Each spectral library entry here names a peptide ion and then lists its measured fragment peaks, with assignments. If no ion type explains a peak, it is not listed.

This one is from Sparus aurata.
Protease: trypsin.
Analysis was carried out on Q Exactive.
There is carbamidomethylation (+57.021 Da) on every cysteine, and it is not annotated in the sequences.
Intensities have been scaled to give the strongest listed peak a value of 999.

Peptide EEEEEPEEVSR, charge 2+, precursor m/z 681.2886
102.05 375 a1
175.12 106 y1
227.10 59 internal EP
231.10 183 a2
241.08 532 b2-H2O
259.09 438 b2
356.14 47 internal EEP
358.68 107 y6(2+)
361.22 85 y3
370.12 169 b3-H2O
388.13 92 b3
455.21 39 internal PEEV
490.26 112 y4
499.16 74 b4-H2O
716.35 999 y6
845.39 243 y7
974.44 147 y8
1085.46 53 y9-H2O
1103.47 96 y9
1104.47 124 y9 M+1
Match confidence: 99%

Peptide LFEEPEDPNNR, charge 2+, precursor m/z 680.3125
102.05 56 imm E
120.08 434 imm F
175.12 98 y1
199.11 29 internal EP-CO
209.09 26 internal EP-H2O
213.08 21 internal DP
217.08 17 internal ED-CO
227.10 50 internal EP
231.10 50 internal EE-CO
233.16 683 a2
241.08 49 internal EE-H2O
245.07 17 internal ED
249.12 60 internal FE-CO
259.09 119 internal EE
261.16 432 b2
277.12 132 internal FE
289.16 17 y2
342.13 67 internal PED
362.20 17 a3
390.20 155 b3
406.16 72 internal FEE
421.19 220 y7(2+)
483.23 51 y4-NH3
491.24 26 a4
500.25 999 y4
519.24 32 b4
615.28 130 y5
744.32 60 y6
824.35 33 y7-NH3
841.37 786 y7
952.40 33 y8-H2O
970.41 154 y8
1081.45 33 y9-H2O
1082.43 15 y9-NH3
1099.46 204 y9
1246.52 25 y10
Match confidence: 99%

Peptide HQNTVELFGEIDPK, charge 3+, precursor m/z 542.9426
120.08 903 imm F
129.10 231 y1-H2O
130.09 97 y1-NH3
147.11 174 y1
173.13 119 internal TV-CO
187.07 87 internal GE
201.12 141 internal TV
205.10 54 internal FG
215.14 162 internal EL-CO
225.12 86 internal EL-H2O
226.15 114 y2-H2O
229.12 58 internal VE
232.10 50 b4-H2O(2+)
241.11 79 b4(2+)
243.13 92 internal EL
244.16 999 y2
249.10 43 b2-NH3
266.12 133 b2
334.14 89 internal FGE
359.19 63 y3
362.15 41 b3-H2O
380.17 59 b3
415.18 41 internal GEID
463.20 140 b4-H2O
472.27 85 y4
481.21 221 b4
562.27 54 b5-H2O
580.28 135 b5
601.32 45 y5
658.34 392 y6
709.32 504 b6
805.40 208 y7
822.41 173 b7
Match confidence: 99%